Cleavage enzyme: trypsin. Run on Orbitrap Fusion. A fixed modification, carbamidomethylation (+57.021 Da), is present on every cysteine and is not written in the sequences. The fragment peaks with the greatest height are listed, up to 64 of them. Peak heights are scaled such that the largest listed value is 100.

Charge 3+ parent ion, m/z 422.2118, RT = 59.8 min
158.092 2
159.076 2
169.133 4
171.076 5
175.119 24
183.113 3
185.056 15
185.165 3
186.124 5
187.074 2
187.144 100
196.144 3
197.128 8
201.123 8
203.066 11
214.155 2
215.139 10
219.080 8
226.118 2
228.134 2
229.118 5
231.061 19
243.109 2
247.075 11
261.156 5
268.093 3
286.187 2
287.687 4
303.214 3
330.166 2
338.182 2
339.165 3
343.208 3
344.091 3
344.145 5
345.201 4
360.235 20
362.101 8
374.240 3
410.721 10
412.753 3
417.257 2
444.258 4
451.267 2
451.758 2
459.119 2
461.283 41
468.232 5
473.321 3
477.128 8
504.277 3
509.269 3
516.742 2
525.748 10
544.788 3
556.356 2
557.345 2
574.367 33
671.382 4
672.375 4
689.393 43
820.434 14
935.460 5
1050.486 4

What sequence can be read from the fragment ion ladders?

The precursor's neutral mass is 1263.614 Da, given m/z 422.2118 and charge 3+.

y series | from C-terminus | start H2O + H+ (19.018):
y1 175.119: +156.101 = R
y2 303.214: +128.095 = K
y3 360.235: +57.021 = G
y4 461.283: +101.048 = T
y5 574.367: +113.084 = L/I
y6 689.393: +115.026 = D
y7 820.434: +131.041 = M
y8 935.460: +115.026 = D
y9 1050.486: +115.026 = D
Spacing between the final y ion and MH+: 214.13 = possibly L/I + T (order not shown)

We read the b series from the N-terminus, starting from a proton (1.007):
b2 215.139: +214.132 = possibly L/I + T (order not shown)
b3 330.166: +115.027 = D

So far the sequence reads <214.132>DDMDLTGKR, with masses in place of the unread parts. Mass does not tell L from I, so L stands for either.

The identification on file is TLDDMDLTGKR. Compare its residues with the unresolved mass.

214.132: TL, 214.132 by calculation
Total: 1263.613 Da calculated, 1263.614 Da from the precursor.

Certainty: very strong, 99%
Marked peaks:
ion	m/z
y_1-NH3	158.092
internal-TG	159.076
y_1	175.119
internal-GK	186.124
a_2	187.144
b_2-H2O	197.128
internal-LD-CO	201.123
internal-DD-CO	203.066
b_2	215.139
internal-DM-CO	219.080
internal-LD	229.118
internal-DD	231.061
internal-DM	247.075
y_2-NH3	286.187
y_5++	287.687
y_2	303.214
b_3	330.166
y_3-NH3	343.208
internal-LDD	344.145
y_6++	345.201
y_3	360.235
internal-DDM	362.101
y_7++	410.721
y_4-NH3	444.258
y_4	461.283
y_8++	468.232
internal-DDMD	477.128
y_9-H2O++	516.742
y_9++	525.748
y_5-H2O	556.356
y_5-NH3	557.345
y_5	574.367
y_6-H2O	671.382
y_6	689.393
y_7	820.434
y_8	935.460
y_9	1050.486